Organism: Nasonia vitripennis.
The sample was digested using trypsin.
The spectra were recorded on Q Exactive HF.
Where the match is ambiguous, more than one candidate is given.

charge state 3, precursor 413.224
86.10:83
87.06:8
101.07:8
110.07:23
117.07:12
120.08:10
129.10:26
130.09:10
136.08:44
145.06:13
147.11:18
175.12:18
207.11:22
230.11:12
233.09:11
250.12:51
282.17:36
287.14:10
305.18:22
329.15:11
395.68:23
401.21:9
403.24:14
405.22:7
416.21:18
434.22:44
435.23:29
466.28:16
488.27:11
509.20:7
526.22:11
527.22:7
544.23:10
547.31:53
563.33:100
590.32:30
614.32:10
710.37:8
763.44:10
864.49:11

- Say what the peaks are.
  y1 147.11
y3 466.28
y4 563.33
y4++ 282.17
y6 763.44
y7 864.49
y9++ 547.31
b2 145.06
y1-H2O 129.10
y1-NH3 130.09
y8-NH3++ 488.27
b6-H2O 544.23
a2 117.07
TQ internal 230.11
immonium L/I 86.10
immonium Q 101.07
immonium Y 136.08

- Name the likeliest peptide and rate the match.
  SGTQTSLPYRK
P(correct): 99%

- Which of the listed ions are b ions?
  b2.

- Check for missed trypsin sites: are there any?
  Total missed: 1 (after R10).

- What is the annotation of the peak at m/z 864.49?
  You are looking at y7 at m/z 864.49, which corresponds to the last 7 residues (TSLPYRK), charge 1+.